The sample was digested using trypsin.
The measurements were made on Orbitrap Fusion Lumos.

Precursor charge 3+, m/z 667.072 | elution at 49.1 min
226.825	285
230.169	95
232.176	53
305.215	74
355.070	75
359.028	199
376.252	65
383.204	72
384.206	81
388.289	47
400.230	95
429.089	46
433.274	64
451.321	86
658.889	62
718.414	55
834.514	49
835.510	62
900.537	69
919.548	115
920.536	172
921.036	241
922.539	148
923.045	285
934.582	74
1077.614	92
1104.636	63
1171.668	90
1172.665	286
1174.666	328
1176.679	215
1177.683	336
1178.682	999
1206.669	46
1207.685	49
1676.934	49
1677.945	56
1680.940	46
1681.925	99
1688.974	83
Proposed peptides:
#1 [TMTpro]-ANK[TMTpro]PSAEELK[TMTpro] (confidence 0.90)
PTMs: a TMTpro tag on the N-terminus, a TMTpro tag on K3 and a TMTpro tag on K10 | Intensity explained: 7% | Bond coverage: 4 of 9 | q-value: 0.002
Interpreted peaks:
226.825	285 = unknown
230.169	95 = unknown
232.176	53 = unknown
305.215	74 = whole tag
355.070	75 = unknown
359.028	199 = unknown
376.252	65 = b1
383.204	72 = unknown
384.206	81 = unknown
388.289	47 = unknown
400.230	95 = unknown
429.089	46 = unknown
433.274	64 = unknown
451.321	86 = y1
658.889	62 = unknown
718.414	55 = b8^2
834.514	49 = unknown
835.510	62 = unknown
900.537	69 = unknown
919.548	115 = unknown
920.536	172 = unknown
921.036	241 = unknown
922.539	148 = unknown
923.045	285 = unknown
934.582	74 = unknown
1077.614	92 = y7
1104.636	63 = unknown
1171.668	90 = unknown
1172.665	286 = unknown
1174.666	328 = unknown
1176.679	215 = unknown
1177.683	336 = unknown
1178.682	999 = unknown
1206.669	46 = unknown
1207.685	49 = unknown
1676.934	49 = unknown
1677.945	56 = unknown
1680.940	46 = unknown
1681.925	99 = unknown
1688.974	83 = unknown